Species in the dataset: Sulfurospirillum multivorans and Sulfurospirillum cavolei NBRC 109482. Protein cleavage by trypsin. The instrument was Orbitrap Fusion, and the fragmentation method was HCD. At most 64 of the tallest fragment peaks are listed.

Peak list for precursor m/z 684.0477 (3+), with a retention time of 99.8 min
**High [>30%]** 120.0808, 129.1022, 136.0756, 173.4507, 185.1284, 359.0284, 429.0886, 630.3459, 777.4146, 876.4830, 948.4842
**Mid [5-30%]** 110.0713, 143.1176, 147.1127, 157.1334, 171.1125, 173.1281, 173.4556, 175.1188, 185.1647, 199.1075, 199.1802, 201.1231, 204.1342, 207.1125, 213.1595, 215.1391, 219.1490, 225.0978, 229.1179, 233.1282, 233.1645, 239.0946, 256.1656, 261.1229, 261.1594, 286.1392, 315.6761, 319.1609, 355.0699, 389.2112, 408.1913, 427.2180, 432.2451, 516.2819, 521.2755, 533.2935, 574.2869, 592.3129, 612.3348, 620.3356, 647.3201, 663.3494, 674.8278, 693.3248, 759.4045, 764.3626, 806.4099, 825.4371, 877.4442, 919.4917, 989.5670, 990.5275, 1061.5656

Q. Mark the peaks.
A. 147.1127 is y1 +K, 204.1342 is y2 +G, 319.1609 is y3 +D, 432.2451 is y4 +L, 533.2935 is y5 +T, 630.3459 is y6 +P, 315.6761 is y6^2, 777.4146 is y7 +F, 389.2112 is y7^2, 876.4830 is y8 +V, 989.5670 is y9 +I, 185.1284 is b2 +IA, 256.1656 is b3 +A, 516.2819 is b5 +PY, 663.3494 is b6 +F, 948.4842 is b9 +LGD, 1061.5656 is b10 +L, 129.1022 is y1-H2O, 612.3348 is y6-H2O, 759.4045 is y7-H2O, 157.1334 is a2, 143.1176 is LG-CO internal, 171.1125 is LG internal, 185.1647 is IV-CO internal, 199.1075 is PT internal, 201.1231 is DL-CO internal, 213.1595 is IV internal, 215.1391 is TL internal, 229.1179 is DL internal, 233.1282 is PY-CO internal, 233.1645 is FL-CO internal, 261.1229 is PY internal, 261.1594 is FL internal, 286.1392 is LGD internal, 408.1913 is PYF internal, 427.2180 is PTLD internal, 521.2755 is PYFL internal, 693.3248 is PYFLGD internal, 120.0808 is imm(F), 136.0756 is imm(Y)

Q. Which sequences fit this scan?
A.
* IAAPYFLGDLIVFPTLDGK 99%

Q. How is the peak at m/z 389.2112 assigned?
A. The ion at m/z 389.2112 is y7^2, corresponding to the last 7 residues (FPTLDGK), charge 2+.

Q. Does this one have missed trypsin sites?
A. No site was missed.

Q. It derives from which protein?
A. Plasminogen-binding protein (CFH80_03620, A0A2D3W8E8, Sulfurospirillum cavolei), residues 159 to 177 (shared; other genes: 1).